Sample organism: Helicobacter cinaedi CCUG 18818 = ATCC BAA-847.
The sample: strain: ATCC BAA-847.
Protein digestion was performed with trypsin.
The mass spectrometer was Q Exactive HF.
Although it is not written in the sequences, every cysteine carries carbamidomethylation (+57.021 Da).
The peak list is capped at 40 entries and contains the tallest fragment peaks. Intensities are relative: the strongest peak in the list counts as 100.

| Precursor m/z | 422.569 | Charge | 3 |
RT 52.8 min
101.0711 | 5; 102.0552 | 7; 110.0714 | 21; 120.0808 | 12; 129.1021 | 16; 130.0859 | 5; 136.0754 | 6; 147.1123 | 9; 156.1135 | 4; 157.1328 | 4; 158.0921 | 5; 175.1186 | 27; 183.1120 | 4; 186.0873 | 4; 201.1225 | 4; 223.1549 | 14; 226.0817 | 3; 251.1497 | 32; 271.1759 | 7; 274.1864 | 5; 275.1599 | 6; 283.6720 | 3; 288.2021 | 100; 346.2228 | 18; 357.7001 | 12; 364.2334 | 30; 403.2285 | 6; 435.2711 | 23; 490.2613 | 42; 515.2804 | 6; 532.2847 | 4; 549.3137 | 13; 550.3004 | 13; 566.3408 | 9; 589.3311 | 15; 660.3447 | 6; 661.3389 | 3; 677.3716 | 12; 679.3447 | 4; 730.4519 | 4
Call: HLIANQVSDLR
Match confidence: very high
Modifications: none
Formula: C54H92N18O17
Calculated mass: 1264.6888 Da
Bonds covered: 9 of 10
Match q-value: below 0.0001
Protein match: histidine kinase (HCBAA847_1129, A0AAI8QG76)
Position in protein: 37-47
Identified fragments:
immonium Q	101.0711
immonium H	110.0714
y1-NH3	158.0921
y1	175.1186
AN internal	186.0873
a2	223.1549
b2	251.1497
y2-NH3	271.1759
b5²⁺	275.1599
y2	288.2021
b3-H2O	346.2228
b3	364.2334
y3	403.2285
b4	435.2711
y4	490.2613
b5-NH3	532.2847
b5	549.3137
y5	589.3311
b6-NH3	660.3447
b6	677.3716